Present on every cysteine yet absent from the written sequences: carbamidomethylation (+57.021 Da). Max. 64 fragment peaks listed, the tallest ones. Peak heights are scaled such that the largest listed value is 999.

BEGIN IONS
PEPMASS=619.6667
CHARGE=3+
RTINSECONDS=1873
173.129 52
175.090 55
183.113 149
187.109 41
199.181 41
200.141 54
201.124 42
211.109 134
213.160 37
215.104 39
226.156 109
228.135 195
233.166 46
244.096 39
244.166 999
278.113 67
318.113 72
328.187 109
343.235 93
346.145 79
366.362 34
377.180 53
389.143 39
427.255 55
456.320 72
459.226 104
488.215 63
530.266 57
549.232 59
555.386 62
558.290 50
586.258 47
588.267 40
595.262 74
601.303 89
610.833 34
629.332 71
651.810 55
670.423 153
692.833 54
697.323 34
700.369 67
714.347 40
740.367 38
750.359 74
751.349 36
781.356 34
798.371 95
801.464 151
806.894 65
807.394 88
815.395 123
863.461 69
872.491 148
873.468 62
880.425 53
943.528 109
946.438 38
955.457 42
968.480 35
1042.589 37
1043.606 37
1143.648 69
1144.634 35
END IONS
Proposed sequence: LNEDNKTVAAMDVLVPK
Estimated probability: 99%
Close rivals: -
Molecular formula: C80H137N21O27S
Calculated monoisotopic mass: 1855.9713 Da
Error: +3.7 ppm
Precursor neutral mass: 1855.978 Da
Order not shown by the fragments: L1-N2, E3-N5, P16-K17
Peak annotations: y2 at 244.166, y3 at 343.235, y4 at 456.320, y5 at 555.386, y6 at 670.423, y7 at 801.464, y8 at 872.491, y9 at 943.528, y10 at 1042.589, y11 at 1143.648, b2 at 228.135, b5 at 586.258, b6 at 714.347, b7 at 815.395, b12++ at 651.810, y2-H2O at 226.156, y16-H2O++ at 863.461, b2-NH3 at 211.109, b6-NH3 at 697.323, b7-NH3 at 798.371, b9-NH3 at 968.480, b13-NH3++ at 692.833, a2 at 200.141, int TV-CO at 173.129, int TV-H2O at 183.113, int DV-CO at 187.109, int TV at 201.124, int VL at 213.160, int DV at 215.104, int NE at 244.096, int AMD at 318.113, int DVL at 328.187, int MDV at 346.145, int DVLV at 427.255, int MDVL at 459.226

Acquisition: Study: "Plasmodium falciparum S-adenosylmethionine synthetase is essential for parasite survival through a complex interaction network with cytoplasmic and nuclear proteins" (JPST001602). Conditions of this sample: organism: Plasmodium falciparum; strain: NF54; extract: streptavidin pull-down of biotinylated proteins; method: nanoLC-MS/MS Orbitrap Exploris 480 DDA positive mode. Proteins were subjected to digestion with trypsin. Ion dissociation was performed by HCD.